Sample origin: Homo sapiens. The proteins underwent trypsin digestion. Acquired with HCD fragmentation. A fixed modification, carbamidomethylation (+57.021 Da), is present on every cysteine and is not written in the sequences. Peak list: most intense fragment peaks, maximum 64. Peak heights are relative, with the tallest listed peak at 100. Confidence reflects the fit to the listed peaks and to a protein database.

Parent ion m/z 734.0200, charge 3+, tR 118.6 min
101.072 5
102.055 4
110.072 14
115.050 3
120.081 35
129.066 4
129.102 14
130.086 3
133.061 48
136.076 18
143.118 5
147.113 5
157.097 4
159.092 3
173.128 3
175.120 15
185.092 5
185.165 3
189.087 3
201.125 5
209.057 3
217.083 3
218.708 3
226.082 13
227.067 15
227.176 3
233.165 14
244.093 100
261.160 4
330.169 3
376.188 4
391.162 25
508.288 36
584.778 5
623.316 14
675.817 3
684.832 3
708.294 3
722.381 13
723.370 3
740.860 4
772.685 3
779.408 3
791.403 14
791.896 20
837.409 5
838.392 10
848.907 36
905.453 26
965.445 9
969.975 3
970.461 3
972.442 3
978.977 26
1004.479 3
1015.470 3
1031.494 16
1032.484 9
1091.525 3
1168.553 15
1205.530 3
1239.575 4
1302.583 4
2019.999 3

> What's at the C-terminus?
Arginine [R].

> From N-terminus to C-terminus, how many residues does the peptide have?
The peptide is 19 residues long.

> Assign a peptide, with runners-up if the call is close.
1. DQFLDTLQAHGHDVN(+0.98)SFVR, probability 99%

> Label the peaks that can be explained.
175.120 = y1, 508.288 = y4, 623.316 = y5, 722.381 = y6, 837.409 = y7, 1031.494 = y9, 1168.553 = y10, 584.778 = y10^2+, 1239.575 = y11, 740.860 = y13^2+, 791.403 = y14^2+, 848.907 = y15^2+, 905.453 = y16^2+, 978.977 = y17^2+, 244.093 = b2, 391.162 = b3, 1032.484 = b9, 675.817 = y12-17^2+, 969.975 = y17-18^2+, 970.461 = y17-17^2+, 226.082 = b2-18, 227.067 = b2-17, 1015.470 = b9-17, 1004.479 = b18-18^2+, 189.087 = DT-28 internal, 217.083 = DT internal, 233.165 = FL-28 internal, 261.160 = FL internal, 330.169 = LDT internal, 376.188 = FLD internal, 101.072 = Q immonium, 110.072 = H immonium, 120.081 = F immonium